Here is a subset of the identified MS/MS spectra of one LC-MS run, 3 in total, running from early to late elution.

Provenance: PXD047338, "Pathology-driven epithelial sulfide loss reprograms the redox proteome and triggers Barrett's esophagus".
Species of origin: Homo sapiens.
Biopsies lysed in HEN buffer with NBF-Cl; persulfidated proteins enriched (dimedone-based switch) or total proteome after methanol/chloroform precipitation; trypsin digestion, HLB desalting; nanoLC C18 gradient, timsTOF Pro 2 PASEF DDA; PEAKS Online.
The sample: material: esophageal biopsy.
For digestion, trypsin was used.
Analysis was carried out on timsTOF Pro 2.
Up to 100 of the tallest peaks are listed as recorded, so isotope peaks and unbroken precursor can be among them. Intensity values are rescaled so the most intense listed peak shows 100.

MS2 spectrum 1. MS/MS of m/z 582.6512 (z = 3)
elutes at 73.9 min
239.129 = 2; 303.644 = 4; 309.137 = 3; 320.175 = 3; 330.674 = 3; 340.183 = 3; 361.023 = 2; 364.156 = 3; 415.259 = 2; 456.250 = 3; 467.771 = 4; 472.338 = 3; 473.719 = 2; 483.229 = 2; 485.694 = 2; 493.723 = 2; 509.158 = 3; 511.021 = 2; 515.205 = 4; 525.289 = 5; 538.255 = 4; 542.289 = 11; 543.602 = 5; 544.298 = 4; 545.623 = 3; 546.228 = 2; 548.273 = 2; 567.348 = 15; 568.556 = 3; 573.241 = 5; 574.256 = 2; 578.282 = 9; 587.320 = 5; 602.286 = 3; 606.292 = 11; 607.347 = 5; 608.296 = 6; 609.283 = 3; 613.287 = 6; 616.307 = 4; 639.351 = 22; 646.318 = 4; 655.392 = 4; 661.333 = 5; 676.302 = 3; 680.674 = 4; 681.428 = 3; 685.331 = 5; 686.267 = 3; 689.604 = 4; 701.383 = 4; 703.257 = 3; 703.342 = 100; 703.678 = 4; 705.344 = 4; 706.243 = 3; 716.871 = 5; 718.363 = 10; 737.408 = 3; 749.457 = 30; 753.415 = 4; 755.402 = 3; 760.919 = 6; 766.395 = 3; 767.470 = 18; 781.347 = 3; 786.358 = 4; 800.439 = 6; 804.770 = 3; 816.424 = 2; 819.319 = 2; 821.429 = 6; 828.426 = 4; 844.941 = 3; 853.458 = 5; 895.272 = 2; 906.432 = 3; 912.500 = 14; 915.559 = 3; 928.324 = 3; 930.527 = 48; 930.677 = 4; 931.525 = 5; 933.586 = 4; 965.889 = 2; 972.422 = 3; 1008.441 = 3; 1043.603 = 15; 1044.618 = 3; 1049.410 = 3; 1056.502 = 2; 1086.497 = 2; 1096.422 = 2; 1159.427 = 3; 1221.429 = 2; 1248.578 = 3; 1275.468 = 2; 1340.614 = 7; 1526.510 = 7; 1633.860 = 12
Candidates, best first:
  KPELVISYLPPGM(ox)ASK - fairly high
Elemental formula: C80H132N18O23S
Matched intensity: 51%
Cleavages seen: 7 of 15
Identified fragments: y6 606.292; y6++ 303.644; y7 703.342; y8 816.424; y14++ 760.919; b5 567.348; b7 767.470; b8 930.527; b9 1043.603; b15++ 800.439; y6-CH4SO 542.289; y7-H2O 685.331; b7-H2O 749.457; b8-H2O 912.500; b12-NH3++ 639.351; int. PEL 340.183; b8 13C 931.525

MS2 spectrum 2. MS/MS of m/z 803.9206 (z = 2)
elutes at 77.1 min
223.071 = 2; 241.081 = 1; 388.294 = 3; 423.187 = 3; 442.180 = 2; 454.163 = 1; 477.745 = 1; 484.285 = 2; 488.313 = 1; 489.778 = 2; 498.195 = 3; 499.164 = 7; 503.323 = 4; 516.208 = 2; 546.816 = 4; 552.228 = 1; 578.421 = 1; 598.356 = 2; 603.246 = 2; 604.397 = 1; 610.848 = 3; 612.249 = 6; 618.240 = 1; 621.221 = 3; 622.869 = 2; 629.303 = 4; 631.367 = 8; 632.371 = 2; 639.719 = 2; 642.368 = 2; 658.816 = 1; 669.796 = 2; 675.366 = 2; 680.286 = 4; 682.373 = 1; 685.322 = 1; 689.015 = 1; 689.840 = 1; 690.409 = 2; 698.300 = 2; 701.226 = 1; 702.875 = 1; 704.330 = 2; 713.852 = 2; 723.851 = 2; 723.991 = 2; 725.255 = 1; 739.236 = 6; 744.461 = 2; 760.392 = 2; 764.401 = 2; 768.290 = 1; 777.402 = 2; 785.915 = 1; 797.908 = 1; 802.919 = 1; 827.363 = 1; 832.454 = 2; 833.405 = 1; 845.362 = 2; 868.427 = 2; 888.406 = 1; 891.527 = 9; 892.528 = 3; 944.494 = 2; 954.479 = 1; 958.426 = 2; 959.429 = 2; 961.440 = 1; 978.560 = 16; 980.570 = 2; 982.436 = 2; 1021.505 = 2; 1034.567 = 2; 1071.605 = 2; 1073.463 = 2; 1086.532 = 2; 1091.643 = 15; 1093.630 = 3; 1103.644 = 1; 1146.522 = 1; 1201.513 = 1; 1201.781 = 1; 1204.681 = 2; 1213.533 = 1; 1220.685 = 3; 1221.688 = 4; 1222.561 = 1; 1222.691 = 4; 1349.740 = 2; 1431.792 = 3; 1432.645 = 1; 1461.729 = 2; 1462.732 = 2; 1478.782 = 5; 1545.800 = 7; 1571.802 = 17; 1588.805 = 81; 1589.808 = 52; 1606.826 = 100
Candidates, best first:
  QEEELSFLQDKLK - high
Elemental formula: C71H115N17O25
Matched intensity: 42%
Cleavages seen: 10 of 12
Identified fragments: y3 388.294; y4 503.323; y5 631.367; y6 744.461; y7 891.527; y8 978.560; y8++ 489.778; y9 1091.643; y10 1220.685; y10++ 610.848; y11 1349.740; y11++ 675.366; y12 1478.782; y12-NH3 1461.729; b2-NH3 241.081; b4-NH3 499.164; b5-NH3 612.249; b6-H2O 698.300; b7-H2O 845.362; p 1606.826; y5 13C 632.371; y7 13C 892.528; y10 13C 1221.688; y10 13C2 1222.691; y12-NH3 13C 1462.732

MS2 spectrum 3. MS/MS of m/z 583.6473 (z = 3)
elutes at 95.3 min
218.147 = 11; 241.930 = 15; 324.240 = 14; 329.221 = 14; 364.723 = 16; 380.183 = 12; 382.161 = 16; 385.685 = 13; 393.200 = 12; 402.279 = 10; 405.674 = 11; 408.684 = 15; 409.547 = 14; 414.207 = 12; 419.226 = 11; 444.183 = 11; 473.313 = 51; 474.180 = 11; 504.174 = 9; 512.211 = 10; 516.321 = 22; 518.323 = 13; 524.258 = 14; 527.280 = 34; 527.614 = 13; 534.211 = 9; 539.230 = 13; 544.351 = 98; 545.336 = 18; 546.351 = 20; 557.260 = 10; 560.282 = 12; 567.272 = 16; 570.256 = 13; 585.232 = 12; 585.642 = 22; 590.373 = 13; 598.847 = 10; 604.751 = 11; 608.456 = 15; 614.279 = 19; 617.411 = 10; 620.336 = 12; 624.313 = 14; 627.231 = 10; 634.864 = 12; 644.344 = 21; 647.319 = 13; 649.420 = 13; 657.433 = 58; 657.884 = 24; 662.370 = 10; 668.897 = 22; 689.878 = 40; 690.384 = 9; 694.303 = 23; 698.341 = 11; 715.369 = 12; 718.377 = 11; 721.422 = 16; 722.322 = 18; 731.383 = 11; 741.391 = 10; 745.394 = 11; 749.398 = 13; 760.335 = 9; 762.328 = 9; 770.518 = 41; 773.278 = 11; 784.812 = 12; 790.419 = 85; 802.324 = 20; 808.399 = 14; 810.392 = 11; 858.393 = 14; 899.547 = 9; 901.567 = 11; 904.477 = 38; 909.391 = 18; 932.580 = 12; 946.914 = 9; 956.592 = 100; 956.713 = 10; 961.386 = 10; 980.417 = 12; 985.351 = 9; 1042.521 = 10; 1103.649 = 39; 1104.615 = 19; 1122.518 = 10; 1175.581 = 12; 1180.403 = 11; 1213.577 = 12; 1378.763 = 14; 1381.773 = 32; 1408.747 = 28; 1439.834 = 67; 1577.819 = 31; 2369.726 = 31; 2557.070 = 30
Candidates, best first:
  AVAEM(ox)QFGELLAAVRK - high
Elemental formula: C77H129N21O23S
Matched intensity: 26%
Cleavages seen: 9 of 15
Identified fragments: y3 402.279; y4 473.313; y5 544.351; y6 657.433; y6++ 329.221; y7 770.518; y8 899.547; y9 956.592; y10 1103.649; y12++ 689.878; y13-H2O++ 745.394; b9-H2O 961.386; y12++ 13C 690.384